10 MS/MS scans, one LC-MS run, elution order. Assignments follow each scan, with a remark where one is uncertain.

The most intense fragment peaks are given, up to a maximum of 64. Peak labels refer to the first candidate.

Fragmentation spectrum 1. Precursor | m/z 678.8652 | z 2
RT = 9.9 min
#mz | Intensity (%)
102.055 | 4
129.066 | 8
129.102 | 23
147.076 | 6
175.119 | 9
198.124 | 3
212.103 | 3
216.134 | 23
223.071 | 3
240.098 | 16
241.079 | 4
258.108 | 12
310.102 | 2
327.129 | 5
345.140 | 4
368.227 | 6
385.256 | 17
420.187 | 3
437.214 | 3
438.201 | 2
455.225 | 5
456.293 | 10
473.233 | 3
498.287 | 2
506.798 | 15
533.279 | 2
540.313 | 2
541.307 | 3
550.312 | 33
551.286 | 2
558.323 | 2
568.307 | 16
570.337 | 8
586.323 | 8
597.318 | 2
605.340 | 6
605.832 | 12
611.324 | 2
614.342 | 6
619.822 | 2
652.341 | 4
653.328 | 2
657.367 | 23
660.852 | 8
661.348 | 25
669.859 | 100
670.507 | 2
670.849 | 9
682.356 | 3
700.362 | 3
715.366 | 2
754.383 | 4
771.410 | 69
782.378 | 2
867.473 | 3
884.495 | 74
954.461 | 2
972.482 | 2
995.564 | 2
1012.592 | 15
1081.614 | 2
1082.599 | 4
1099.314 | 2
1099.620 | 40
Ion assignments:
y1 +R: 175.119
y3 +PI: 385.256
y4 +A: 456.293
y5 +N: 570.337
y6 +S: 657.367
y7 +N: 771.410
y8 +L: 884.495
y9 +K: 1012.592
y9 2+: 506.798
y10 +S: 1099.620
y10 2+: 550.312
y11 2+ +Q: 614.342
b2 +EQ: 258.108
b3 +S: 345.140
b4 +K: 473.233
b5 +L: 586.323
b6 +N: 700.362
b9 +SNA: 972.482
y3-NH3: 368.227
y7-NH3: 754.383
y8-NH3: 867.473
y9-NH3: 995.564
y9-NH3 2+: 498.287
y10-H2O: 1081.614
y10-NH3: 1082.599
y10-H2O 2+: 541.307
y11-H2O 2+: 605.340
y11-NH3 2+: 605.832
b2-H2O: 240.098
b2-NH3: 241.079
b3-H2O: 327.129
b4-H2O: 455.225
b5-H2O: 568.307
b6-H2O: 682.356
b9-H2O: 954.461
a1: 102.055
a5: 558.323
prec-H2O 2+: 669.859
int SK-H2O: 198.124
int SK: 216.134
Sequences that fit:
#1 EQSKLNSNAPIR (confidence 0.99)
Modifications: none
Chemical formula: C56H97N19O20
Error: +0.1 ppm
Share of listed intensity explained: 83%
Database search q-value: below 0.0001
Protein match: Uncharacterized protein (Amuc_0222, B2UMB6)
Protein's organism: Akkermansia muciniphila

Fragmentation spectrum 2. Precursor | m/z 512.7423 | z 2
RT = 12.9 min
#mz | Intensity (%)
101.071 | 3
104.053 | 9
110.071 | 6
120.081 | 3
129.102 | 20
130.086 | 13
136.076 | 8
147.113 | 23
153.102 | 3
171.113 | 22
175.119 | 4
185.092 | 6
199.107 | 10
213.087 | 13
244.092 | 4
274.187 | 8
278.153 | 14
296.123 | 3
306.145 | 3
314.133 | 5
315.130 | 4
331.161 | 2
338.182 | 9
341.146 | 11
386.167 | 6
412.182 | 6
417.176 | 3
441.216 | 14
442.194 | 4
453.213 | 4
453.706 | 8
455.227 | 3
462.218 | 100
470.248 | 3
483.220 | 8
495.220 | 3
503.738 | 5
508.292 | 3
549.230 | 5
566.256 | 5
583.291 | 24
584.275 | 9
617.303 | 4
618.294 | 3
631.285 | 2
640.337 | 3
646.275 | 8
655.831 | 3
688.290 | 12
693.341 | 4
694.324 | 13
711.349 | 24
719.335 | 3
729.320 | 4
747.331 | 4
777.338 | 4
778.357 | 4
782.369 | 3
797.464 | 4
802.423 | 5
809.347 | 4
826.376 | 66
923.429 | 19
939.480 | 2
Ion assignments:
y1 +K: 147.113
y2 +M: 278.153
y3 +Y: 441.216
y5 +AA: 583.291
y6 +Q: 711.349
y7 +D: 826.376
y8 +P: 923.429
y8 2+: 462.218
b2 +TP: 199.107
b3 +D: 314.133
b4 +Q: 442.194
b7 +AAY: 747.331
y1-H2O: 129.102
y1-NH3: 130.086
y6-NH3: 694.324
y7-NH3: 809.347
y8-H2O 2+: 453.213
y8-NH3 2+: 453.706
b3-H2O: 296.123
b5-H2O: 495.220
b6-H2O: 566.256
b7-H2O: 729.320
a2: 171.113
a7: 719.335
prec-H2O 2+: 503.738
int PD-CO: 185.092
int PD: 213.087
int DQ: 244.092
int AAY: 306.145
int DQA: 315.130
int PDQ: 341.146
int DQAA: 386.167
int PDQA: 412.182
int PDQAA: 483.220
immonium Q: 101.071
immonium M: 104.053
immonium Y: 136.076
Sequences that fit:
#1 TPDQAAYMK (confidence 0.99)
Modifications: none
Chemical formula: C44H69N11O15S
Error: +0.5 ppm
Share of listed intensity explained: 80%
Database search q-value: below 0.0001
Protein match: Anthranilate synthase (Amuc_1531, B2ULG5)
Protein's organism: Akkermansia muciniphila

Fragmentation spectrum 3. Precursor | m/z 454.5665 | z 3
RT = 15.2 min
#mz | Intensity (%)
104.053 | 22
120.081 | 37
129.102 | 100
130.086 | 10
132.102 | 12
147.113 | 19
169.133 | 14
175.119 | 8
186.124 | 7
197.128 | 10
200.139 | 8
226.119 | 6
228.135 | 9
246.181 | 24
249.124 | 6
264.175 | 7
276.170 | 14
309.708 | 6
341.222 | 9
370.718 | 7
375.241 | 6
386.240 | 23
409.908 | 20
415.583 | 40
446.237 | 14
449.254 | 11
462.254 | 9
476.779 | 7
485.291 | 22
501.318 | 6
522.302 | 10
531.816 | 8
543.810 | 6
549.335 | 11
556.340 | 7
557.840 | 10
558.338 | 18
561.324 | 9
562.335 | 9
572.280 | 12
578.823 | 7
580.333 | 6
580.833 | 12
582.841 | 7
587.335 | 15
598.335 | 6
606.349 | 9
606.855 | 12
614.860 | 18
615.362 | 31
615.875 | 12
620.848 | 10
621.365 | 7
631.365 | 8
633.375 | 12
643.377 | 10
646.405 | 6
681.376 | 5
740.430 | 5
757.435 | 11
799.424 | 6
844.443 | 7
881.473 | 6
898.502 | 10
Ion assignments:
y1 +I: 132.102
b5: 643.377
b7 +NS: 844.443
b10 2+ +PSD: 572.280
b8-H2O 2+: 462.254
immonium M: 104.053
Sequences that fit:
#1 KRLNMNSPSDSI (confidence 0.90)
Modifications: none
Chemical formula: C55H96N18O20S
Error: +0.6 ppm
Share of listed intensity explained: 9%
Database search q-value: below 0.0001
Protein match: 2-dehydropantoate 2-reductase (Amuc_1859, B2UN62)
Protein's organism: Akkermansia muciniphila

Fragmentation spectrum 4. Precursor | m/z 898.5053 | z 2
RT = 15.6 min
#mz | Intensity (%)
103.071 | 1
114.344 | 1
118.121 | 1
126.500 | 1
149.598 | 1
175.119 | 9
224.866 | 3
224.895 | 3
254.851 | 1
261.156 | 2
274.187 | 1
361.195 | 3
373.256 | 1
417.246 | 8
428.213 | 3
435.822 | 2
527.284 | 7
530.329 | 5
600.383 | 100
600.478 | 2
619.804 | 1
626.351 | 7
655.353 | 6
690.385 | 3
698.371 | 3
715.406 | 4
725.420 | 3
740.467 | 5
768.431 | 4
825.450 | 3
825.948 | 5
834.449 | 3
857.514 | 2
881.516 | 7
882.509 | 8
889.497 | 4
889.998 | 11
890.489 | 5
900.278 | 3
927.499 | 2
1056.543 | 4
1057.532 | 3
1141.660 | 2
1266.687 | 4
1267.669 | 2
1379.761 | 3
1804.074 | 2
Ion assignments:
y2 +NK: 261.156
y4 +GV: 417.246
y5 +I: 530.329
y7 +PI: 740.467
y11: 1141.660
b6: 655.353
b9 +SGK: 927.499
b10 +E: 1056.543
b12 +PI: 1266.687
b13 +I: 1379.761
b13 2+: 690.385
b15 2+ +GV: 768.431
b16 2+ +N: 825.450
prec-H2O 2+: 889.497
prec-NH3 2+: 889.998
b16 2+ iso1: 825.948
Sequences that fit:
#1 RQAAIDSGKEPIIGVNK (confidence 0.90)
Modifications: none
Chemical formula: C77H134N24O25
Error: +0.5 ppm
Share of listed intensity explained: 27%
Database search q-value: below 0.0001
Protein match: methylmalonyl-CoA mutase (Amuc_1983, B2UNS8)
Protein's organism: Akkermansia muciniphila

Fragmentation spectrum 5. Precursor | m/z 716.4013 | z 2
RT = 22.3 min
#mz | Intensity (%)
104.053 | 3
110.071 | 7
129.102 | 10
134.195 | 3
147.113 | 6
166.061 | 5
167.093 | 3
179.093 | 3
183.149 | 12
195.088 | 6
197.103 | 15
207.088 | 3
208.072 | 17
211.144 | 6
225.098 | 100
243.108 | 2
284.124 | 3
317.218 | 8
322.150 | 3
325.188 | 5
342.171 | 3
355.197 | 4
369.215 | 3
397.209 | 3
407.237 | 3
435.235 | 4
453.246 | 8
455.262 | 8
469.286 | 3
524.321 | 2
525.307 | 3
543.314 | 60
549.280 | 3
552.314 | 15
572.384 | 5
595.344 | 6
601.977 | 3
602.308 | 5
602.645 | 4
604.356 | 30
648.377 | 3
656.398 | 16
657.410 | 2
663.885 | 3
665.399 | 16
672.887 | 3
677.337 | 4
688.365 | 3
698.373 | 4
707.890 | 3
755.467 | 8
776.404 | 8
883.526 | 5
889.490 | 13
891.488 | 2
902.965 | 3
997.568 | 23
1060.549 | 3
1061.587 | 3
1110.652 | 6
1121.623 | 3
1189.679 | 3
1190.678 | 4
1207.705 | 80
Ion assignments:
y1 +K: 147.113
y3 +GL: 317.218
y5 +PE: 543.314
y6 +I: 656.398
y7 +V: 755.467
y8 +Q: 883.526
y9 +N: 997.568
y10 +I: 1110.652
y11 +P: 1207.705
y11 2+: 604.356
y12 2+ +H: 672.887
b2 +SH: 225.098
b3 +P: 322.150
b4 +I: 435.235
b5 +N: 549.280
b6 +Q: 677.337
b7 +V: 776.404
b8 +I: 889.490
y1-H2O: 129.102
y5-H2O: 525.307
y11-NH3: 1190.678
y12-H2O 2+: 663.885
b2-H2O: 207.088
a2: 197.103
a4: 407.237
prec-NH3 2+: 707.890
int PI-CO: 183.149
int PI: 211.144
int NQ: 243.108
int PEG: 284.124
int PIN: 325.188
int IPEG: 397.209
int PINQ: 453.246
int INQV: 455.262
int PINQV: 552.314
int PINQVI: 665.399
immonium H: 110.071
Sequences that fit:
#1 SHPINQVIPEGLK (confidence 0.99)
Modifications: none
Chemical formula: C64H106N18O19
Error: -0.1 ppm
Share of listed intensity explained: 83%
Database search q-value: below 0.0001
Protein match: Large ribosomal subunit protein uL6 (rplF, B2UQM5)
Protein's organism: Akkermansia muciniphila

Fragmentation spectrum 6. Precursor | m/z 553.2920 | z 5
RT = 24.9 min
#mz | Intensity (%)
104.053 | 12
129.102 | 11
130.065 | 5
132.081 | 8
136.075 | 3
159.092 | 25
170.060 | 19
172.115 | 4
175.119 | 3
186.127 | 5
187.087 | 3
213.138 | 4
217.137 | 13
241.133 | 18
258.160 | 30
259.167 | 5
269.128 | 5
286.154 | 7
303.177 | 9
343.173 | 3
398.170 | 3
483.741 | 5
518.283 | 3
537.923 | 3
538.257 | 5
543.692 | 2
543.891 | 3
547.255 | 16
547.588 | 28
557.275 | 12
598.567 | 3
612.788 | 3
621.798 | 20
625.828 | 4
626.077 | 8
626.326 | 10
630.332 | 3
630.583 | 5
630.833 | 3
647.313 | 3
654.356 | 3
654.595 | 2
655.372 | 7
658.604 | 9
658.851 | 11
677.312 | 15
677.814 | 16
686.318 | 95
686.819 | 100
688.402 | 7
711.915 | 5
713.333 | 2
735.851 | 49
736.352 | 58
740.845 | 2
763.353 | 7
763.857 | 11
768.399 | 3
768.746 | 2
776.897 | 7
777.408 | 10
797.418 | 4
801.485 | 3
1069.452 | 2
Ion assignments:
y5: 518.283
y7 +GL: 688.402
y8 +L: 801.485
y12 2+: 655.372
y13 2+ +I: 711.915
y20 3+: 768.399
y21 3+ +S: 797.418
y1-H2O: 129.102
a2: 217.137
immonium M: 104.053
immonium Y: 136.075
immonium W: 159.092
Sequences that fit:
#1 MLQSHGYKTYMIGKWHLGLGEKGK (confidence 0.90)
Modifications: none
Chemical formula: C126H196N34O32S2
Error: +1.4 ppm
Share of listed intensity explained: 13%
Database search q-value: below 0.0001
Protein match: Sulfatase (Amuc_0121, B2ULS2)
Protein's organism: Akkermansia muciniphila

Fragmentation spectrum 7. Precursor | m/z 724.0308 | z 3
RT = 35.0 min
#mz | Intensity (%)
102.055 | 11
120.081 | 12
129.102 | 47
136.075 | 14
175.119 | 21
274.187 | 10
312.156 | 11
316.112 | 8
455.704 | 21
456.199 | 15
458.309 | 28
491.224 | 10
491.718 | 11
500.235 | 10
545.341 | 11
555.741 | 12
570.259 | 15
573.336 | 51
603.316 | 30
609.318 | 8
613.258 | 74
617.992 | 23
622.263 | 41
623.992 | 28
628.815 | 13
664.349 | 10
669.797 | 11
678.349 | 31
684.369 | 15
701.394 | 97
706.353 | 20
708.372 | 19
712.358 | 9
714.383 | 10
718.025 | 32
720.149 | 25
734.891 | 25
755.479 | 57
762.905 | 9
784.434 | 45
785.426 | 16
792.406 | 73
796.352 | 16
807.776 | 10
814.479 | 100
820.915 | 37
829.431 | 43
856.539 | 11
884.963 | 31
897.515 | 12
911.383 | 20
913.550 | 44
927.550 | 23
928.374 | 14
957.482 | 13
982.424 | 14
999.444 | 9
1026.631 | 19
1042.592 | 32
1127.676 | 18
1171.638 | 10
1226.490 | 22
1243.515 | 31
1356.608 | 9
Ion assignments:
y1 +R: 175.119
y2 +V: 274.187
y4 +AL: 458.309
y5 +D: 573.336
y6 +Q: 701.394
y7 +L: 814.479
y8 +I: 927.550
y9 +D: 1042.592
y10 +E: 1171.638
y14 2+: 792.406
y17 2+ +SRS: 957.482
b9: 999.444
b9 2+: 500.235
b11 +ED: 1243.515
b11 2+: 622.263
b12 +I: 1356.608
y6-NH3: 684.369
b5-NH3: 570.259
b7-NH3: 796.352
b8-NH3: 911.383
b8-H2O 2+: 455.704
b8-NH3 2+: 456.199
b9-NH3: 982.424
b9-H2O 2+: 491.224
b9-NH3 2+: 491.718
b10-H2O 2+: 555.741
b11-NH3: 1226.490
b11-H2O 2+: 613.258
b12-H2O 2+: 669.797
prec-H2O 3+: 718.025
int EDA: 316.112
immonium E: 102.055
Sequences that fit:
#1 QQSRSPEDAEDILQDALVR (confidence 0.99)
Modifications: none
Chemical formula: C89H148N28O35
Error: +2.0 ppm
Share of listed intensity explained: 55%
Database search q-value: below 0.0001
Protein match: RNA polymerase, sigma-24 subunit, ECF subfamily (Amuc_1842, B2UN48)
Protein's organism: Akkermansia muciniphila
Another precursor seems to contribute: REEDRAEILSGVLDGKTLGTPIAISVR, charge 4, m/z 724.65; its peaks: y5 545.341, y7 755.479, y9 913.550, y10 1026.631, y11 1127.676

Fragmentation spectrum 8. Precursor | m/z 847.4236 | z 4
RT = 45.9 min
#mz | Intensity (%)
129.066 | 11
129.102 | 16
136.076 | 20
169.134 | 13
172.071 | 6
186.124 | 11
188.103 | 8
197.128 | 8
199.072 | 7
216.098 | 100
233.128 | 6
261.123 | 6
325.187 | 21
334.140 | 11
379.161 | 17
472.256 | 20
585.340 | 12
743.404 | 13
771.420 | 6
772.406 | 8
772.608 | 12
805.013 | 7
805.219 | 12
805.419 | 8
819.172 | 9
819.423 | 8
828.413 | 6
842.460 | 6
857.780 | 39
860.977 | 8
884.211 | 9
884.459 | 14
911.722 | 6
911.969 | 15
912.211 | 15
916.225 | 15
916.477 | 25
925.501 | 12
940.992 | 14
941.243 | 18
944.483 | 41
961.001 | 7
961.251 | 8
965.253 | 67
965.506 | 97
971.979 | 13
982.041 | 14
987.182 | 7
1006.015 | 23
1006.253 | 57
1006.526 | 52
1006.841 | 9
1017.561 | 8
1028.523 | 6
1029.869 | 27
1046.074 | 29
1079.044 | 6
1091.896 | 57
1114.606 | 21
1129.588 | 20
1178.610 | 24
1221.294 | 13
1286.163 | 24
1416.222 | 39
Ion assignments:
y14 2+: 828.413
y17 2+ +CAL: 971.979
y18 2+ +L: 1028.523
y19 2+ +T: 1079.044
y16-NH3 2+: 911.969
immonium Y: 136.076
Sequences that fit:
#1 ILHLENSPYYTLCALALGYRNEEADKYAR (confidence 0.60)

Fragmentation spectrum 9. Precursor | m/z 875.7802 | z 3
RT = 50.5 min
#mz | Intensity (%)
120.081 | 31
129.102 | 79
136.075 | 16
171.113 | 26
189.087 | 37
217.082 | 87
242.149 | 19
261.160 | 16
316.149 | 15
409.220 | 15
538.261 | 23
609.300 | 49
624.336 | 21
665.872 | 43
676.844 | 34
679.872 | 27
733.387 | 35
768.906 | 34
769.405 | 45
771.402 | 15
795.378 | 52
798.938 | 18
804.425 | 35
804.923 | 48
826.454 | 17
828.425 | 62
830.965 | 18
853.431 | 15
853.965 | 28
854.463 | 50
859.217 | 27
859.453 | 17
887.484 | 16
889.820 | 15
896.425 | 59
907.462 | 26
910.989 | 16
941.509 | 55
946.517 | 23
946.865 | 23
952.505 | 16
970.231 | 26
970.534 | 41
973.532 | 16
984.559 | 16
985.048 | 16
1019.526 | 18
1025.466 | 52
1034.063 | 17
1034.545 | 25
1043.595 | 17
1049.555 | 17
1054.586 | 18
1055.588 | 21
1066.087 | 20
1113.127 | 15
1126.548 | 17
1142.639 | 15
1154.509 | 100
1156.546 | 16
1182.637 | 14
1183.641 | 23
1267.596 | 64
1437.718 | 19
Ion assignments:
y3 +FSR: 409.220
y4 +E: 538.261
y5 +A: 609.300
y6 +W: 795.378
y7 +T: 896.425
y8 +E: 1025.466
y9 +E: 1154.509
y10 +I: 1267.596
y17 2+: 952.505
b2 +SE: 217.082
b3 +V: 316.149
b13 2+: 679.872
a2: 189.087
int LAG: 242.149
immonium F: 120.081
immonium Y: 136.075
Sequences that fit:
#1 SEVDKYGKPLAGIIEETWAEFSR (confidence 0.99)
Modifications: none
Chemical formula: C119H181N29O38
Error: +2.5 ppm
Share of listed intensity explained: 35%
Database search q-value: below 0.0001
Protein match: Thioredoxin family protein (Amuc_0852, B2UQF0)
Protein's organism: Akkermansia muciniphila

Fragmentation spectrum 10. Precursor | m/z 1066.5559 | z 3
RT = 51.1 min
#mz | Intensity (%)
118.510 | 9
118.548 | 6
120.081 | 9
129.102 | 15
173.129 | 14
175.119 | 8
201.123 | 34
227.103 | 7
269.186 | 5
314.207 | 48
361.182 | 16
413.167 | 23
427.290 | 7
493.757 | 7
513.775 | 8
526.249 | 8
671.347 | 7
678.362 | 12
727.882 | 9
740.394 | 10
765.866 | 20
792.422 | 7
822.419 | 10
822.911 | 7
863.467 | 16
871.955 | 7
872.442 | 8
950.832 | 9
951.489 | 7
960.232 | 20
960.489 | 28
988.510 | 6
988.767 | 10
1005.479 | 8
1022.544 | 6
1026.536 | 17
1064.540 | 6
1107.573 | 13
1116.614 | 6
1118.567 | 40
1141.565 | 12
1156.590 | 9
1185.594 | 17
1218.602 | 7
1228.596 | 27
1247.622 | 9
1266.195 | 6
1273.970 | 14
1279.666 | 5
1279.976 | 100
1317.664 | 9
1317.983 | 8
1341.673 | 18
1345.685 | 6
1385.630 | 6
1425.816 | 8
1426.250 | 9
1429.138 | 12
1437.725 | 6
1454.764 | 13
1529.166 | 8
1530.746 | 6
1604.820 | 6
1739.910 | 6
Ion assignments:
y1 +R: 175.119
y12: 1437.725
y25 3+: 950.832
b2 +SL: 201.123
b13 2+: 740.394
y14-NH3: 1604.820
a2: 173.129
immonium F: 120.081
Sequences that fit:
#1 SLFPKSEVDKYGKPLAGIIEETWAEFSR (confidence 0.60)

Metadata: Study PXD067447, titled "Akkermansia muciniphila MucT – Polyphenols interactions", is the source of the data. Derived from Akkermansia muciniphila ATCC BAA-835. Recorded for this sample: strain: MucT (ATCC BAA-835); material: cells; medium: basal medium; treatment: vehicle control; time: 12 h. For digestion, trypsin was used. Fragmentation by HCD; spectra measured on Orbitrap Exploris 480.